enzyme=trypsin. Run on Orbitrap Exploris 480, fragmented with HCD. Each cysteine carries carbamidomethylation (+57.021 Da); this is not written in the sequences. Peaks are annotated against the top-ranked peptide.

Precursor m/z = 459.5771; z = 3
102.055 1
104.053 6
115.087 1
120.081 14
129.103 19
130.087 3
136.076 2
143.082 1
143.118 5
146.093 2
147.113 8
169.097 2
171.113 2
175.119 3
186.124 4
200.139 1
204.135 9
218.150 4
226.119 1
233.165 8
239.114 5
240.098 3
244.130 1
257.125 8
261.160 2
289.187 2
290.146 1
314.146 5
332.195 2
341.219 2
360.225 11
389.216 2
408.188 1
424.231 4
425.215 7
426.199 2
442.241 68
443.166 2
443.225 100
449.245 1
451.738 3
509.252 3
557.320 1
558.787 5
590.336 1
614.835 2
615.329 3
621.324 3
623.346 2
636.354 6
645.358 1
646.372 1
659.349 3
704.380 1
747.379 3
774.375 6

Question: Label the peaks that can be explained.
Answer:
175.119 y1 +R
290.146 y2 +D
389.216 y3 +V
659.349 y6 +GNV
774.375 y7 +D
451.738 y8++ +K
509.252 y9++ +D
558.787 y10++ +V
615.329 y11++ +L
261.160 b2 +FL
360.225 b3 +V
443.225 y8-NH3++
233.165 a2
244.130 int(DK)
120.081 imm. F

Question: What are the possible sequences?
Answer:
  FLVDKDGNVVDR - 99%
Likely co-fragmented peptide: KYTEVKPALTNMVAAAK/4 at m/z 459.51, with y1 147.113, y2 218.150, y3 289.187, y6 590.336, b5 621.324, y7 704.380